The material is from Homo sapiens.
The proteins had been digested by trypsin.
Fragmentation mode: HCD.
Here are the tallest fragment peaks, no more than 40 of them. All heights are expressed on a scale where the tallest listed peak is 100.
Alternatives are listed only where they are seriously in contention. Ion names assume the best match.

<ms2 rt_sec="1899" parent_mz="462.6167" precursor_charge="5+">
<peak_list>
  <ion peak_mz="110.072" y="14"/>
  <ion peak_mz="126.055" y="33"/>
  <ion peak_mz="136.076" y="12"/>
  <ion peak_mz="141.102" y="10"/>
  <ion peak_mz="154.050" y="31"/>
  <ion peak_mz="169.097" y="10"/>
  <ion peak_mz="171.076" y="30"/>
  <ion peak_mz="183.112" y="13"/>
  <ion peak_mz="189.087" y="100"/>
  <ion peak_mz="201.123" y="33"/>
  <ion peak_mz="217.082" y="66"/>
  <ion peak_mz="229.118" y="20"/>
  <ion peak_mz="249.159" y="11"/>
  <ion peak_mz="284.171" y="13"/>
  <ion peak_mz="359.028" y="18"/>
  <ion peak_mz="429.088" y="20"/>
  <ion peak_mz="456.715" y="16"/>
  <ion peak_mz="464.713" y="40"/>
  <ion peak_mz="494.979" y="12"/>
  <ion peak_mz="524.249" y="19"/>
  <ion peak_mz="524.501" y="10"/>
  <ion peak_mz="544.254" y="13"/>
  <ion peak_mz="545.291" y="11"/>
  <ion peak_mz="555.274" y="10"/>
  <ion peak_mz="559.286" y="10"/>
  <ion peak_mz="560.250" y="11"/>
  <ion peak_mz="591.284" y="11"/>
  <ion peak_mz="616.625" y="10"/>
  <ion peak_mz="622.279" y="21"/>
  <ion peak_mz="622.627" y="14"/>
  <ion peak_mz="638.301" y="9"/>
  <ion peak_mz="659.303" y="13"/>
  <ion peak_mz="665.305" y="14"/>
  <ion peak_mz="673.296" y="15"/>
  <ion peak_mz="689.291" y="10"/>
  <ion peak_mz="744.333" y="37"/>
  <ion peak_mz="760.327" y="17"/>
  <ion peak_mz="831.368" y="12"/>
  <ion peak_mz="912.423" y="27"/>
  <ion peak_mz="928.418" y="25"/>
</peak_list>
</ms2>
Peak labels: y2 (284.171), y4 (560.250), y5 (689.291), y6 (760.327), y7 (831.368), y8 (928.418), y8++ (464.713), y11++ (622.279), y18+++ (665.305), b2 (217.082), a2 (189.087), internal PA-CO (141.102), internal PA (169.097), internal EV-CO (201.123), internal EV (229.118), H immonium (110.072)
Proposed peptide: SEVEEGHGKLPSMPAAEEM[Oxidation]HK - fairly confident
Mods: oxidation on M19
Elemental formula: C96H153N27O35S2
Calculated monoisotopic mass: 2308.0464 Da
Backbone bonds with an ion: 9 of 20
Protein: Protein ITPRID2 (ITPRID2, P28290)
Location: 1192-1212
Taxon: Homo sapiens
Order not fixed by the main ion series: S1-E2, E4-L10, P11-M13, E18-M19, H20-K21